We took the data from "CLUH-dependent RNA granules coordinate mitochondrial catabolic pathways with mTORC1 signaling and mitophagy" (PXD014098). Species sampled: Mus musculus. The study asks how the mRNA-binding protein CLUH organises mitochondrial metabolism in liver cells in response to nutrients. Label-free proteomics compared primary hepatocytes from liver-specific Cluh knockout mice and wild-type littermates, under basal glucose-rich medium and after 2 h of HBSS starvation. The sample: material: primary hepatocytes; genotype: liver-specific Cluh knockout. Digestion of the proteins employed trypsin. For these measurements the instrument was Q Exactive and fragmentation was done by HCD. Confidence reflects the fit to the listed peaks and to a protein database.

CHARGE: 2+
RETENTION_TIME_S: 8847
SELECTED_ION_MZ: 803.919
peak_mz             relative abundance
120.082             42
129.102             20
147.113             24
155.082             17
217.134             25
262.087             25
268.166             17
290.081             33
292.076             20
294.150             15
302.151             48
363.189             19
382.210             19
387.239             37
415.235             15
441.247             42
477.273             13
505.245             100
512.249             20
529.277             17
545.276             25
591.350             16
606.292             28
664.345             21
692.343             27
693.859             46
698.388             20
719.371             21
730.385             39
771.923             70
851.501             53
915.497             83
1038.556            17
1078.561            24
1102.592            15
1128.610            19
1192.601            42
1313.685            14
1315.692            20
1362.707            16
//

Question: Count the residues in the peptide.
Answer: Length: 14 residues.

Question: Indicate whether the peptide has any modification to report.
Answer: Yes, specifically oxidation on M13.

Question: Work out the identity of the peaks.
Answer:
m/z 120.082: immonium F
m/z 129.102: y1-18
m/z 147.113: y1
m/z 155.082: internal PG
m/z 217.134: a2
m/z 262.087: internal NM(ox)
m/z 268.166: internal PGI
m/z 294.150: y2
m/z 302.151: b3
m/z 382.210: internal PGIN
m/z 387.239: a4
m/z 415.235: b4
m/z 441.247: y4-64
m/z 505.245: y4
m/z 512.249: b5-17
m/z 529.277: b5
m/z 545.276: internal PGINY
m/z 606.292: y5
m/z 664.345: a6
m/z 692.343: b6
m/z 698.388: y13-64^2
m/z 719.371: y6
m/z 730.385: y13^2
m/z 771.923: parent-64^2
m/z 851.501: y8-64
m/z 915.497: y8
m/z 1078.561: y9
m/z 1102.592: b10
m/z 1128.610: y10-64
m/z 1192.601: y10
m/z 1313.685: b12
m/z 1362.707: y12

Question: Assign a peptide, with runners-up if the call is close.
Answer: FPGINYPVLTPNM(ox)K 0.99

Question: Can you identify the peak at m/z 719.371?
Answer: What appears at m/z 719.371 is y6, namely the last 6 residues (LTPNMK), charge 1+.

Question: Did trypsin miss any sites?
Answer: None present.